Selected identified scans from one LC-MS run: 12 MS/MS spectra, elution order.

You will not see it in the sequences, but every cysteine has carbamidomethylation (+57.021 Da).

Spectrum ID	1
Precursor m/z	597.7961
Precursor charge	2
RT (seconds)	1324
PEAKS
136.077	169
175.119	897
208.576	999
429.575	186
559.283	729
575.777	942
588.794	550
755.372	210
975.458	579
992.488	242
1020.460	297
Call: TTGYGRPSAER
Reliability: probable
Other candidates: none found
Bond coverage: 3 of 10
Protein match: FO synthase (fbiC, A0A9R0P3F5)
Precursor neutral mass: 1193.578 Da
Residues the ladder does not order: G3-R6, P7-E10
Assigned peaks:
| m/z | ion |
|---|---|
| 136.077 | immonium Y |
| 175.119 | y1 |
| 559.283 | y5 |
| 588.794 | precursor-H2O 2+ |
| 755.372 | y7-NH3 |
| 975.458 | y9-NH3 |
| 992.488 | y9 |
| 1020.460 | b10 |

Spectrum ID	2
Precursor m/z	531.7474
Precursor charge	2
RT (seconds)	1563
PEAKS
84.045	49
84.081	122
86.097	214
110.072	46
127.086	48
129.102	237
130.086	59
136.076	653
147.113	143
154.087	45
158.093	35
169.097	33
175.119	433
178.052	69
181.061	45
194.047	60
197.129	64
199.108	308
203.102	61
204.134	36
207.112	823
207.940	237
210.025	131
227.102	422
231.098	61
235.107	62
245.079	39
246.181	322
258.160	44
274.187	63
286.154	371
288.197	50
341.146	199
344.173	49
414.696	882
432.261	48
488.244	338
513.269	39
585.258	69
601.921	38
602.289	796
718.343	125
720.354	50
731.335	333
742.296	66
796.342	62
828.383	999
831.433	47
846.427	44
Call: AYPENPTDR
Reliability: secure
Other candidates: none found
Bond coverage: 5 of 8
Protein match: Glutamate synthase (NADPH/NADH) large chain (RAM_11740, A0A9R0NUF9)
Precursor neutral mass: 1061.480 Da
Residues the ladder does not order: A1-Y2, P6-D8
Assigned peaks:
| m/z | ion |
|---|---|
| 84.045 | immonium E-H2O |
| 136.076 | immonium Y |
| 158.093 | y1-NH3 |
| 175.119 | y1 |
| 199.108 | internal PT |
| 207.112 | a2 |
| 227.102 | internal PE |
| 235.107 | b2 |
| 341.146 | internal PEN |
| 414.696 | y7 2+ |
| 488.244 | y4 |
| 585.258 | y5-NH3 |
| 602.289 | y5 |
| 731.335 | y6 |
| 828.383 | y7 |

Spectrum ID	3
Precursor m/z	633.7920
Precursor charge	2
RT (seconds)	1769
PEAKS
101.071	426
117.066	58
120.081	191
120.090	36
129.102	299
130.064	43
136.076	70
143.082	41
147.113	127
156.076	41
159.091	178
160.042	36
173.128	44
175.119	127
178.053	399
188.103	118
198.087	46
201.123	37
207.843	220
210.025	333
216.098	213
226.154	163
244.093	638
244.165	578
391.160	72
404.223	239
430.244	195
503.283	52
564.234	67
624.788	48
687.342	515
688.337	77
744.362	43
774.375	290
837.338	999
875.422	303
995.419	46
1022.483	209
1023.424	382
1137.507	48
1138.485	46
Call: YREDTGDWPK
Reliability: probable
Other candidates: none found
Bond coverage: 4 of 9
Protein match: Cobaltochelatase subunit CobN (cobN, A0A9R0P3W8)
Precursor neutral mass: 1265.569 Da
Residues the ladder does not order: Y1-D4, T5-D7
Assigned peaks:
| m/z | ion |
|---|---|
| 129.102 | y1-H2O |
| 136.076 | immonium Y |
| 147.113 | y1 |
| 159.091 | immonium W |
| 226.154 | y2-H2O |
| 244.165 | y2 |
| 430.244 | y3 |
| 564.234 | b4 |
| 624.788 | precursor-H2O 2+ |
| 837.338 | b7 |
| 995.419 | a8 |
| 1023.424 | b8 |

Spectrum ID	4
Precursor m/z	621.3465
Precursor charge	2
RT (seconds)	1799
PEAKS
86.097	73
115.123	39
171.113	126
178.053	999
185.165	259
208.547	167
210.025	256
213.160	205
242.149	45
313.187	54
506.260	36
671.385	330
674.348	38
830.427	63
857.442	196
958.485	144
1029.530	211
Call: VLATGEPQTAVR
Reliability: probable
Other candidates: none found
Bond coverage: 4 of 11
Protein match: 6-deoxyerythronolide-B synthase (RAM_03175, A0A9R0NRA2)
Precursor neutral mass: 1240.678 Da
Residues the ladder does not order: V1-L2, G5-E6, P7-R12
Assigned peaks:
| m/z | ion |
|---|---|
| 86.097 | immonium L/I |
| 171.113 | internal AV |
| 185.165 | a2 |
| 213.160 | b2 |
| 506.260 | y10-H2O 2+ |
| 671.385 | y6 |
| 857.442 | y8 |
| 958.485 | y9 |
| 1029.530 | y10 |

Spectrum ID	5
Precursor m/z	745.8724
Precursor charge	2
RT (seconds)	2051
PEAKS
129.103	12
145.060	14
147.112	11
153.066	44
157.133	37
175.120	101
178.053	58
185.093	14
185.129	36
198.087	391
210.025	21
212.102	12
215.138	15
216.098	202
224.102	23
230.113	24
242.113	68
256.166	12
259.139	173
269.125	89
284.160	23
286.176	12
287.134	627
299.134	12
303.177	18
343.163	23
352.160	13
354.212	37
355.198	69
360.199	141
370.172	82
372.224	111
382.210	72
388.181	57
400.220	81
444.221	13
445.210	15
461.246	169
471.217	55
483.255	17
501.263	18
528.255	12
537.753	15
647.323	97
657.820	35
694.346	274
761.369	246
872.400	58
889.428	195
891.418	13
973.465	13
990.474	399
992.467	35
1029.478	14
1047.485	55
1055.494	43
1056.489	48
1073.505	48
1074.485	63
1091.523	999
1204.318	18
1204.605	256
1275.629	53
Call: GSAAITTQNWTGQR
Reliability: secure
Other candidates: none found
Bond coverage: 12 of 13
Protein match: Glycerol operon regulatory protein (RAM_41080, A0A9R0P5E7)
Precursor neutral mass: 1489.730 Da
Residues the ladder does not order: G1-S2
Assigned peaks:
| m/z | ion |
|---|---|
| 145.060 | b2 |
| 157.133 | internal AI-CO |
| 175.120 | y1 |
| 185.129 | internal AI |
| 198.087 | b3-H2O |
| 212.102 | internal TQ-H2O |
| 215.138 | internal IT |
| 216.098 | b3 |
| 230.113 | internal TQ |
| 256.166 | internal AAI |
| 259.139 | a4 |
| 269.125 | b4-H2O |
| 286.176 | internal AIT |
| 287.134 | b4 |
| 303.177 | y2 |
| 360.199 | y3 |
| 372.224 | a5 |
| 382.210 | b5-H2O |
| 400.220 | b5 |
| 444.221 | y4-NH3 |
| 461.246 | y4 |
| 483.255 | b6-H2O |
| 501.263 | b6 |
| 537.753 | y9-NH3 2+ |
| 647.323 | y5 |
| 761.369 | y6 |
| 872.400 | y7-NH3 |
| 889.428 | y7 |
| 990.474 | y8 |
| 1073.505 | y9-H2O |
| 1074.485 | y9-NH3 |
| 1091.523 | y9 |
| 1204.605 | y10 |

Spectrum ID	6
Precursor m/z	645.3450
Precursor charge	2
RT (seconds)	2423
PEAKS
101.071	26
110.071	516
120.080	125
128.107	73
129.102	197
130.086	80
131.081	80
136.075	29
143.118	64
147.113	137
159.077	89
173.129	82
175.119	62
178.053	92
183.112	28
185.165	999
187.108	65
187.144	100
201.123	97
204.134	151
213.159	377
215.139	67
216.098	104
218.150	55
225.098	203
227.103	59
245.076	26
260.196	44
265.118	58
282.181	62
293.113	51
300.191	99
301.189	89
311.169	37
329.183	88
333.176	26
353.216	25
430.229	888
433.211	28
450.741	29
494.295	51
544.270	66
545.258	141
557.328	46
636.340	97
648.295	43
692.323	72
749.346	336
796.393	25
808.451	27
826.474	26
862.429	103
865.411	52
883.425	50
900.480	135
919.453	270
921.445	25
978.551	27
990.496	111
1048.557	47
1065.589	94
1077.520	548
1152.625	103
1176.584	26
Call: HSSGLSVQSFLK
Reliability: secure
Other candidates: none found
Bond coverage: 8 of 11
Protein match: Histidinol dehydrogenase (hisD, A0A9R0U7M6)
Precursor neutral mass: 1288.675 Da
Residues the ladder does not order: G4-L5, S6-Q8
Assigned peaks:
| m/z | ion |
|---|---|
| 101.071 | immonium Q |
| 110.071 | immonium H |
| 120.080 | immonium F |
| 129.102 | y1-H2O |
| 130.086 | y1-NH3 |
| 147.113 | y1 |
| 225.098 | b2 |
| 260.196 | y2 |
| 282.181 | internal LSV-H2O |
| 300.191 | internal LSV |
| 433.211 | b9-H2O 2+ |
| 494.295 | y4 |
| 636.340 | precursor-H2O 2+ |
| 796.393 | b8 |
| 808.451 | y7 |
| 865.411 | b9-H2O |
| 883.425 | b9 |
| 978.551 | y9 |
| 1048.557 | y10-NH3 |
| 1065.589 | y10 |
| 1152.625 | y11 |

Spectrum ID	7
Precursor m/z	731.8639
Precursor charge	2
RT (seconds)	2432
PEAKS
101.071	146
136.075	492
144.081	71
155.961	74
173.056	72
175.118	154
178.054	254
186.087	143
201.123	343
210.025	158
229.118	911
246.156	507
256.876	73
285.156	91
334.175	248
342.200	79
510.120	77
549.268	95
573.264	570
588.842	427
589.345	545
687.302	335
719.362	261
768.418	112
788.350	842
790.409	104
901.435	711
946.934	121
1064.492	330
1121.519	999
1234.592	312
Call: VEIGYLTNPDDAR
Reliability: secure
Other candidates: none found
Bond coverage: 9 of 12
Protein match: N-acetylmuramoyl-L-alanine amidase (RAM_47970, A0A9R0UH06)
Precursor neutral mass: 1461.713 Da
Residues the ladder does not order: V1-E2, P9-D11
Assigned peaks:
| m/z | ion |
|---|---|
| 136.075 | immonium Y |
| 175.118 | y1 |
| 201.123 | a2 |
| 229.118 | b2 |
| 246.156 | y2 |
| 334.175 | internal IGY |
| 342.200 | b3 |
| 573.264 | y5 |
| 687.302 | y6 |
| 788.350 | y7 |
| 901.435 | y8 |
| 1064.492 | y9 |
| 1121.519 | y10 |
| 1234.592 | y11 |

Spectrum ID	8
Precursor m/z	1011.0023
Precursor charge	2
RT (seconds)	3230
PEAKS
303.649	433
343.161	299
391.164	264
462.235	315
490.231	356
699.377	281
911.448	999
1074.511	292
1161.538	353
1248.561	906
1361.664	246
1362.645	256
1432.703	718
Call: VFDGAVALSSYPDFYELK
Reliability: probable
Other candidates: none found
Bond coverage: 8 of 17
Protein match: DsbA oxidoreductase (RAM_34970, A0A9R0P391)
Precursor neutral mass: 2019.990 Da
Residues the ladder does not order: V1-A5, P12-D13, F14-K18
Assigned peaks:
| m/z | ion |
|---|---|
| 343.161 | internal DGAV |
| 391.164 | internal FDGA |
| 462.235 | a5 |
| 490.231 | b5 |
| 699.377 | y5 |
| 911.448 | y7 |
| 1074.511 | y8 |
| 1161.538 | y9 |
| 1248.561 | y10 |
| 1361.664 | y11 |
| 1432.703 | y12 |

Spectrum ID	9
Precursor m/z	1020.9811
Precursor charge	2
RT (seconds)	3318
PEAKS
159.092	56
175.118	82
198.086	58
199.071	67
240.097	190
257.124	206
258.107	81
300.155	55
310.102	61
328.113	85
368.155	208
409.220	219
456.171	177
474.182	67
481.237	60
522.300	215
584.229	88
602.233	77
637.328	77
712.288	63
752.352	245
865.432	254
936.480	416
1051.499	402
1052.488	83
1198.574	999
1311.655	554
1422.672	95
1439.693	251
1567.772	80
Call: ESEQQQIFDALDDIYAR
Reliability: secure
Other candidates: none found
Bond coverage: 12 of 16
Protein match: PA containing protein (RAM_04395, A0A9R0U696)
Precursor neutral mass: 2039.948 Da
Residues the ladder does not order: E1-Q4, Y15-A16
Assigned peaks:
| m/z | ion |
|---|---|
| 175.118 | y1 |
| 199.071 | b2-H2O |
| 240.097 | internal EQ-H2O |
| 257.124 | internal QQ |
| 258.107 | internal EQ |
| 300.155 | internal DAL |
| 328.113 | b3-H2O |
| 409.220 | y3 |
| 456.171 | b4-H2O |
| 474.182 | b4 |
| 522.300 | y4 |
| 584.229 | b5-H2O |
| 602.233 | b5 |
| 637.328 | y5 |
| 712.288 | b6-H2O |
| 752.352 | y6 |
| 865.432 | y7 |
| 936.480 | y8 |
| 1051.499 | y9 |
| 1198.574 | y10 |
| 1311.655 | y11 |
| 1422.672 | y12-NH3 |
| 1439.693 | y12 |
| 1567.772 | y13 |

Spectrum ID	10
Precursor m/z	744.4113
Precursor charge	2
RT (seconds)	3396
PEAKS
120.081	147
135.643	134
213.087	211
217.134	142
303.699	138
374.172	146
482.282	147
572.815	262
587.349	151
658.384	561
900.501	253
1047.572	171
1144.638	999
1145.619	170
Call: ETLPFELAAEVLR
Reliability: probable
Other candidates: none found
Bond coverage: 5 of 12
Protein match: Selenide, water dikinase (selD, A0A9R0UAF8)
Precursor neutral mass: 1486.808 Da
Residues the ladder does not order: E1-L3, E6-L7, A9-R13
Assigned peaks:
| m/z | ion |
|---|---|
| 120.081 | immonium F |
| 213.087 | b2-H2O |
| 572.815 | y10 2+ |
| 587.349 | y5 |
| 658.384 | y6 |
| 900.501 | y8 |
| 1047.572 | y9 |
| 1144.638 | y10 |

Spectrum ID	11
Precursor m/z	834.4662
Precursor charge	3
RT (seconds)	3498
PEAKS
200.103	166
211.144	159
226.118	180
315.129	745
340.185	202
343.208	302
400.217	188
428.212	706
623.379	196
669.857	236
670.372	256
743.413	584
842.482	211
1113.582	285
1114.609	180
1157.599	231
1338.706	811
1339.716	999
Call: AQDIIPIELGLPQGDVVTLWAPR
Reliability: probable
Other candidates: none found
Bond coverage: 8 of 22
Protein match: Primosomal protein (RAM_04410, A0A9R0U695)
Precursor neutral mass: 2500.377 Da
Residues the ladder does not order: A1-Q2, I5-L11, P12-Q13, G14-V16, T18-W20, A21-R23
Assigned peaks:
| m/z | ion |
|---|---|
| 200.103 | b2 |
| 211.144 | internal IP |
| 226.118 | internal PQ |
| 315.129 | b3 |
| 340.185 | internal PIE |
| 343.208 | y3 |
| 400.217 | a4 |
| 428.212 | b4 |
| 669.857 | y12 2+ |
| 743.413 | y6 |
| 842.482 | y7 |
| 1113.582 | y10 |
| 1338.706 | y12 |
| 1339.716 | y12 isotope |

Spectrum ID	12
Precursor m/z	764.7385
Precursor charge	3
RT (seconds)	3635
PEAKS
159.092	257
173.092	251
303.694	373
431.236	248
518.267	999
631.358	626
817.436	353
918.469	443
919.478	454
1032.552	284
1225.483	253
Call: TAAVTGGYVALADAITWLSAANR
Reliability: probable
Other candidates: none found
Bond coverage: 6 of 22
Protein match: Ribonuclease PH (rph, A0A9R0P4U5)
Precursor neutral mass: 2291.194 Da
Residues the ladder does not order: T1-A2, A3-I15, A20-R23
Assigned peaks:
| m/z | ion |
|---|---|
| 159.092 | immonium W |
| 173.092 | b2 |
| 431.236 | y4 |
| 518.267 | y5 |
| 631.358 | y6 |
| 817.436 | y7 |
| 918.469 | y8 |
| 919.478 | y8 isotope |

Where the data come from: Taxon: Amycolatopsis mediterranei S699. Recorded for this sample: material: cells. Cleavage enzyme: trypsin. MS/MS acquired on Q Exactive.